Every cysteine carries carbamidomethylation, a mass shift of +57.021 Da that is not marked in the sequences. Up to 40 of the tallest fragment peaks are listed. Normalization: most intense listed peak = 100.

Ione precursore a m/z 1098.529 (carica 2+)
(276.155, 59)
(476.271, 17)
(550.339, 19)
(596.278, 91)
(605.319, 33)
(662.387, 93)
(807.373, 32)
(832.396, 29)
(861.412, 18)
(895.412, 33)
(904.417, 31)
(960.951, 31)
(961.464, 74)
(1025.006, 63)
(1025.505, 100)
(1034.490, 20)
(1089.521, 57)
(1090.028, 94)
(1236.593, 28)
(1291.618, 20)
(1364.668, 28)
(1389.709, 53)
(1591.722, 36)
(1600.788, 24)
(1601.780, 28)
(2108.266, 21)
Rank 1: KGSAHDHVQTTQVSDESLKE - secure, 99%
Molecular formula: C90H146N28O36; Explained intensity: 78%; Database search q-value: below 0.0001; Protein: T-complex protein 1 subunit gamma (A0A7M6UMW5); Order not shown by the fragments: K1-D6, H7-V8, Q12-V13, S14-D15
Labelled peaks:
276.155 y2
476.271 y4
605.319 y5
807.373 y7
1034.490 y9
1236.593 y11
1364.668 y12
1600.788 y14
596.278 b6
832.396 b8
1389.709 b13
1591.722 b15
904.417 b17++
960.951 b18++
1025.006 b19++
895.412 b17-H2O++
1089.521 precursor-H2O++
1090.028 precursor-NH3++
1025.505 b19++ iso1
1601.780 y14 iso1

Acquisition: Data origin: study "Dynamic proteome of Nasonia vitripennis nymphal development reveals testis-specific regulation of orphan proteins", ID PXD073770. The material is from Nasonia vitripennis. Proteins were subjected to digestion with trypsin. Acquisition instrument: Q Exactive HF.